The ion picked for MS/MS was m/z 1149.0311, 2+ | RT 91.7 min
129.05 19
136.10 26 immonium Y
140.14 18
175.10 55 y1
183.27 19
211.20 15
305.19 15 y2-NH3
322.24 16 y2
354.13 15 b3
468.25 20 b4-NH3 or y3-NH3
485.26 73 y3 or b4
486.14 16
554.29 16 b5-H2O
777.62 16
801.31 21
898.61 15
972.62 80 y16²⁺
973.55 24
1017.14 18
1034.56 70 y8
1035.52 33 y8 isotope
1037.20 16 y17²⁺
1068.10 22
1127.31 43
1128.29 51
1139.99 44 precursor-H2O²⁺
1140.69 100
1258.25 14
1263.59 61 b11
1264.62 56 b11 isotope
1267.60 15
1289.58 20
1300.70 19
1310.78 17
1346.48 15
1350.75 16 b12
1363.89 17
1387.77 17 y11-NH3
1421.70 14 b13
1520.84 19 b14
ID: [Gln->pyro-Glu]-QLEMSYGTVRDSAVYEYFR
Match probability: 99%
PTMs: cyclisation to pyroglutamate on the N-terminus | Chemical formula: C103H149N25O33S | Theoretical neutral mass: 2296.0470 Da | Backbone bonds with an ion: 8 of 18 | Precursor neutral mass: 2296.048 Da

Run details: The sample was taken from Mus musculus. The sample: strain: Swiss; material: brain synaptic membrane fraction; time: postnatal day 15; extract: immunoprecipitation, on-bead tryptic digest. The proteins underwent trypsin digestion. The instrument in this experiment was Orbitrap Fusion Lumos; ions were fragmented by HCD. Fragment m/z values are accurate only to about 0.5.